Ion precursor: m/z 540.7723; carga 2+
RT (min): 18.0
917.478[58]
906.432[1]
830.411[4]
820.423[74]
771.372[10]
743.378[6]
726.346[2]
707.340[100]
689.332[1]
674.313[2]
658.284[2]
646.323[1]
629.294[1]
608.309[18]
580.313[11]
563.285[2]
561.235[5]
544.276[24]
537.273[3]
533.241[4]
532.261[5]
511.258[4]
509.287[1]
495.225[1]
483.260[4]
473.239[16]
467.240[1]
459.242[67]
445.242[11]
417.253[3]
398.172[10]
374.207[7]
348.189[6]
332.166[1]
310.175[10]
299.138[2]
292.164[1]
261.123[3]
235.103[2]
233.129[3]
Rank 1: YPIYAYYK (prob. 0.99)
PTMs: none
Formula: C56H73N9O13
Bond coverage: 6 of 7
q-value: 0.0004
Neutral mass: 1079.530 Da
Stretches of unproven order: Y7-K8
Annotation:
310.18 → y2
473.24 → y3
544.28 → y4
707.34 → y5
820.42 → y6
917.48 → y7
459.24 → y7(2+)
261.12 → b2
374.21 → b3
537.27 → b4
608.31 → b5
771.37 → b6
292.16 → y2-H2O
233.13 → a2
580.31 → a5
743.38 → a6
532.26 → parent-NH3(2+)
348.19 → int(IYA)
398.17 → int(YAY)
445.24 → int(PIYA)
511.26 → int(IYAY)
561.24 → int(YAYY)

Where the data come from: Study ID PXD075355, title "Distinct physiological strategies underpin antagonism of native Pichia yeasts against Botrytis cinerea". Species listed for the study: Pichia kudriavzevii and Pichia kluyveri. The study examines the physiological strategies by which native Pichia yeasts antagonise the grey mould fungus Botrytis cinerea. Proteomes of Pichia kluyveri and Pichia kudriavzevii grown in mono-culture were profiled by label-free proteomics; only one run per species is deposited here. Sample details: material: cells from culture; treatment: mono-culture. The digestion used trypsin. Measurements were performed with timsTOF Pro as the instrument.